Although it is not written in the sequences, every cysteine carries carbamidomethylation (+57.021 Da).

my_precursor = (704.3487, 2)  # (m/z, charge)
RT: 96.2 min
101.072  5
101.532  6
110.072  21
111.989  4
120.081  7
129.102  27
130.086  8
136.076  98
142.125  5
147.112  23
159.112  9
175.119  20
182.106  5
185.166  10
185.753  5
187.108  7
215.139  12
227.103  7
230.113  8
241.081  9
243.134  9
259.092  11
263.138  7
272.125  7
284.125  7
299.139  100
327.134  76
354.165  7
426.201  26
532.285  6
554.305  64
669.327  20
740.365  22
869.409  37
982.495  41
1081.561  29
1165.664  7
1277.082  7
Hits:
1. YYVLEAN(deam)HLER - 0.99
Calculated monoisotopic mass: 1406.6830 Da | Mass error: -0.1 ppm | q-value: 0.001 | Taxon: Helicobacter pylori | Residues the ladder does not order: H8-E10
Peak annotations: y1 (175.119); y4 (554.305); y5 (669.327); y6 (740.365); y7 (869.409); y8 (982.495); y9 (1081.561); b2 (327.134); b3 (426.201); y9-H2O^2 (532.285); a2 (299.139); int LE-CO (215.139); int LE (243.134); int YV (263.138); H immonium (110.072); Y immonium (136.076)

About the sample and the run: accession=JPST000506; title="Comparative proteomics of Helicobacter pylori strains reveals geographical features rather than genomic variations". Sample conditions: organism: Helicobacter pylori. Cleaved with trypsin.